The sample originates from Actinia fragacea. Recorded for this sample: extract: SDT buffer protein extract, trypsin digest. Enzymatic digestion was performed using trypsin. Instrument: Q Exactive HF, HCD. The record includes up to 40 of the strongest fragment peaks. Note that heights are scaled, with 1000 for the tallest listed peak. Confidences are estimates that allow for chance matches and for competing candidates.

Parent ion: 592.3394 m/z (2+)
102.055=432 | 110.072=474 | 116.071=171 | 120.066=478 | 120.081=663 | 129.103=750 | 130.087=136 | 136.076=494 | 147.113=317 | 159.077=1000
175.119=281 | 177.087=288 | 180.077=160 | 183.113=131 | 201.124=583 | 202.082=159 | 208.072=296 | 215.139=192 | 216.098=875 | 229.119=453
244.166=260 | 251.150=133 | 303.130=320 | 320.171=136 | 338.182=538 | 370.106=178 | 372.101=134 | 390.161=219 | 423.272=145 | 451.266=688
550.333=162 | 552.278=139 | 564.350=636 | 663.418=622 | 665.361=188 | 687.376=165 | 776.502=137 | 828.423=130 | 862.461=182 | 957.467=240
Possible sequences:
#1 LSHLLVLSSGGT - high, 99%
Modifications: none
Molecular formula: C52H90N14O17
Monoisotopic mass: 1182.6608 Da
From protein: Uncharacterized protein LOC116290838 (LOC116290838, A0A6P8HMD9)
Neutral mass: 1182.664 Da
Specificity: one end was not made by the enzyme
Order not shown by the fragments: L1-S2, S8-G10
Labelled peaks: y1-H2O+ = 102.06, imm H = 110.07, y1+ = 120.07, y2-H2O+ = 159.08, y2+ = 177.09, b2-H2O+ = 183.11, b2+ = 201.12, internal SGG = 202.08, y3-H2O+ = 216.10, internal HL = 251.15, y4-H2O+ = 303.13, b3-H2O+ = 320.17, b3+ = 338.18, y5-H2O+ = 390.16, a4+ = 423.27, b4+ = 451.27, b5+ = 564.35, b6+ = 663.42, b7+ = 776.50